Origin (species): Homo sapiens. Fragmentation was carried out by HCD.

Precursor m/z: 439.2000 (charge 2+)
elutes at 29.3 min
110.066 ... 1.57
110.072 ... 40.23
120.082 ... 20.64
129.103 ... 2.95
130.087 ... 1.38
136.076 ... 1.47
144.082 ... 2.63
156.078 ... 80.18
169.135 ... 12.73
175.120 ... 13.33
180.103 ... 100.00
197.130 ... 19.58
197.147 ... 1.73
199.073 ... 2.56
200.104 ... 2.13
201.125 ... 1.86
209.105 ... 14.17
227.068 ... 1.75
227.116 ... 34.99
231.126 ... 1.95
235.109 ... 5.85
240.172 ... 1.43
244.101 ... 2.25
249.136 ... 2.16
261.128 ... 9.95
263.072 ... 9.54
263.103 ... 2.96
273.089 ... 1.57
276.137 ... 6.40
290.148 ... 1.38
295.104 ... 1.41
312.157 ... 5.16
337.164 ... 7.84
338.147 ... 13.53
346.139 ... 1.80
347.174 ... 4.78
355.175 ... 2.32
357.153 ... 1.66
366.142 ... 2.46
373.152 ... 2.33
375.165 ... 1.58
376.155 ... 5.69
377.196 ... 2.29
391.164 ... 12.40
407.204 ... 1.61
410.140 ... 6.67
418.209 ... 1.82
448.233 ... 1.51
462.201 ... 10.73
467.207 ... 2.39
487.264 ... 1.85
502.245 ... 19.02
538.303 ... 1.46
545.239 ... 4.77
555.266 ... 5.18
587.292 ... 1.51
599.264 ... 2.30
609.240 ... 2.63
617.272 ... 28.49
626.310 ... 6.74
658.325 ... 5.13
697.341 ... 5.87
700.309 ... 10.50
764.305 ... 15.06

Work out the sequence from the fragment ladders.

Taking the precursor at m/z 439.2000 with its charge of 2+, we get a neutral mass of 876.385 Da.

Series: y; read from: C-terminus; start: water plus a proton (19.018):
y1 156.078: +137.060 = H
y2 227.116: +71.038 = A
y3 355.175: +128.059 = Q
y4 502.245: +147.070 = F
y5 617.272: +115.027 = D
y6 764.305: +147.033 = M(+15.99)
Beyond the last y ion, up to the whole peptide (MH+): 113.09 = L/I

b ions, from the N-terminus, starting at a proton (1.007):
b2 261.128: +260.121 = possibly L/I + M(+15.99), or P + Y (order not shown)
b3 376.155: +115.027 = D

The matched sequence, LM[Oxidation]DFQAH, has a theoretical mass of 876.380 Da. Note that the steps do not separate L from I.

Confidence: 0.99
Assignments: y1 (156.078), imm H (110.072), y2 (227.116), y5 (617.272), imm F (120.082), b2-CH4SO (197.130), y4 (502.245), y6 (764.305), y2-H2O (209.105), y3-NH3 (338.147), int. DFQ (391.164), int. DFQA (462.201), y6-CH4SO (700.309), b2 (261.128), int. M[Oxidation]D (263.072), y3-H2O (337.164), int. M[Oxidation]DF (410.140), int. FQ (276.137), int. DF-CO (235.109), b3 (376.155), b3-CH4SO (312.157), b6-CH4SO (658.325), int. FQA (347.174), int. DF (263.103), y3 (355.175), y5-H2O (599.264), int. QA (200.104), prec-CH4SO(2+) (407.204)